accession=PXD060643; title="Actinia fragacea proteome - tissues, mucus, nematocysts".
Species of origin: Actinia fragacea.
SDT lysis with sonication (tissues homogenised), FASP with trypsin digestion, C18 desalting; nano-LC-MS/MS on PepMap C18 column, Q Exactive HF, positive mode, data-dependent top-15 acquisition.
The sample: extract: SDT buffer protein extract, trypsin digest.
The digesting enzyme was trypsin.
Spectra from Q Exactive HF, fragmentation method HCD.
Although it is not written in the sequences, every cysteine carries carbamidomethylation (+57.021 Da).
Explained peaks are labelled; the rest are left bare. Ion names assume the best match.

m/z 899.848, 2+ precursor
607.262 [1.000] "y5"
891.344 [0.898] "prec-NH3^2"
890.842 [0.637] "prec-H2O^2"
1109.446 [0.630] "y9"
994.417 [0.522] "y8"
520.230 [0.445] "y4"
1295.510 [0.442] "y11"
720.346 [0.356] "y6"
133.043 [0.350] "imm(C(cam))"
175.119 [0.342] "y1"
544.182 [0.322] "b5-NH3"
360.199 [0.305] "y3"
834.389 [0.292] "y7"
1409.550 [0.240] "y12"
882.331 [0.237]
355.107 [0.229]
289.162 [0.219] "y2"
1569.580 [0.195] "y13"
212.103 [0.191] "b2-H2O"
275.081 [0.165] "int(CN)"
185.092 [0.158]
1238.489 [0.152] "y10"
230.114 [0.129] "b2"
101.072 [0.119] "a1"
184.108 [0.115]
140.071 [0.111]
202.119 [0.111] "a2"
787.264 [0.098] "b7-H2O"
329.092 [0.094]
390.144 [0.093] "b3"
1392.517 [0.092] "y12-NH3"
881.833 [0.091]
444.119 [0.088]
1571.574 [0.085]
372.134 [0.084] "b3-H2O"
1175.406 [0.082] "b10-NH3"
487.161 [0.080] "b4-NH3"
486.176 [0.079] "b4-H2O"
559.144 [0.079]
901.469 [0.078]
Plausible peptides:
* QTCNGEDCNLSCANR (prob. 0.99)
Elemental formula: C65H107N25O29S3
Theoretical neutral mass: 1797.6829 Da
Matched intensity: 86%
Source protein: Keratin-associated protein 10-1-like (LOC116286649, A0A6P8H111)
Location: 233-247
Neutral mass: 1797.681 Da